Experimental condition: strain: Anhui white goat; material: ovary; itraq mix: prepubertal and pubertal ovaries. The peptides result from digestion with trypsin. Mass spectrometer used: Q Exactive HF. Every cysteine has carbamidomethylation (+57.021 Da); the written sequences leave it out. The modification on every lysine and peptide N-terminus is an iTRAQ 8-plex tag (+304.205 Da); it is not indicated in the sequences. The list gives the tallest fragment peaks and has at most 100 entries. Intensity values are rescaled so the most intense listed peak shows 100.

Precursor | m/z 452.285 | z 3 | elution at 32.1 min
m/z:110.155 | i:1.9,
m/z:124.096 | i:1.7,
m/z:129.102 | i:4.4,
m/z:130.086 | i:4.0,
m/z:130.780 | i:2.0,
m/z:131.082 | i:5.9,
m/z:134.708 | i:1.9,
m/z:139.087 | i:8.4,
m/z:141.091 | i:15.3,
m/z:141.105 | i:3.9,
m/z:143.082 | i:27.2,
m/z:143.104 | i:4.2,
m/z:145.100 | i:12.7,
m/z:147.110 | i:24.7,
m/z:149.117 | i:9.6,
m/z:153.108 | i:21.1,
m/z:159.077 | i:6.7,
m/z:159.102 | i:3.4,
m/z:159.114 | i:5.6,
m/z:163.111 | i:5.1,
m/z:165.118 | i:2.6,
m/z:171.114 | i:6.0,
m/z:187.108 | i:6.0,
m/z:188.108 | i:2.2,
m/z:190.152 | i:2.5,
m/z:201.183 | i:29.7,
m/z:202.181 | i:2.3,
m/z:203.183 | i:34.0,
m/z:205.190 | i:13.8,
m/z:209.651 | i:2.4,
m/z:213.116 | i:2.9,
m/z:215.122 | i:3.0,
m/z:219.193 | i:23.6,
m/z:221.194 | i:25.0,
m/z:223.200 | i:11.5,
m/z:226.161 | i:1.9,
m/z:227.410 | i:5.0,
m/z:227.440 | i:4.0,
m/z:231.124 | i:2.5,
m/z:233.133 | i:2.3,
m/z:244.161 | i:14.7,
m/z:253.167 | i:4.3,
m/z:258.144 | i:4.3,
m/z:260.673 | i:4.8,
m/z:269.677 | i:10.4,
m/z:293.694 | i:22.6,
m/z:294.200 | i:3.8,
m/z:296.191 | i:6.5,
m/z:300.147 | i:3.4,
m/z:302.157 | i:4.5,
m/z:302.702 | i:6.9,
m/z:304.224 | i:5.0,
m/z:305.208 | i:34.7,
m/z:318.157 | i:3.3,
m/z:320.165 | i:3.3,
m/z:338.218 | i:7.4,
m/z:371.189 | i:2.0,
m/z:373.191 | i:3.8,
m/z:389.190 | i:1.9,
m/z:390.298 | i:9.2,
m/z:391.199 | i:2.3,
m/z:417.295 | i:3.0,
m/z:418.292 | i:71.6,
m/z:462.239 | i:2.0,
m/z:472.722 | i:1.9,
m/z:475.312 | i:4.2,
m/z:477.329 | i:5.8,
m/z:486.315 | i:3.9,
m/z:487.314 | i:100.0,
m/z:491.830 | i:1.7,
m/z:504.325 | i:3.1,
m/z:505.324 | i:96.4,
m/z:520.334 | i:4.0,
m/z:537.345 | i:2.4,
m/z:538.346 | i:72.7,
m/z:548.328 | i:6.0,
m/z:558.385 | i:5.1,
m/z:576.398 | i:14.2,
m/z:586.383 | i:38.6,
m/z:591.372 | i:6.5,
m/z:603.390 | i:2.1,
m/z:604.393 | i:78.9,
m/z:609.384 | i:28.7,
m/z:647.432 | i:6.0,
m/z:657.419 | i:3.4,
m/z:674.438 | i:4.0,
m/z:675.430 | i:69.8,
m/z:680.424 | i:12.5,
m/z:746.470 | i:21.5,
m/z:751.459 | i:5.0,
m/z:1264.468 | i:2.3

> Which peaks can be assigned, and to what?
y1(2+) = 226.16, y2 = 538.35, y2(2+) = 269.68, y3 = 609.38, y4 = 680.42, y5 = 751.46, b1 = 418.29, b2 = 505.32, b3 = 604.39, b4 = 675.43, b5 = 746.47, y2-H2O = 520.33, y2-H2O(2+) = 260.67, y3-H2O = 591.37, y3-H2O(2+) = 296.19, b2-H2O = 487.31, b3-H2O = 586.38, b4-H2O = 657.42, a1 = 390.30, a2 = 477.33, a3 = 576.40, a4 = 647.43, int. AS-CO = 131.08, int. AA = 143.08, int. AS = 159.08, int. VA = 171.11, int. SV = 187.11, int. SVA = 258.14, cleaved tag = 305.21

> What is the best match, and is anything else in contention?
1. ISVAAASK (confidence 0.99)

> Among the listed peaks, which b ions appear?
b1, b2, b3, b4 and b5.

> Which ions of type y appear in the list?
y1, y2, y3, y4 and y5.

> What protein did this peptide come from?
Proteasome subunit beta (PSMB5, A0A452E813), residues 133 to 140.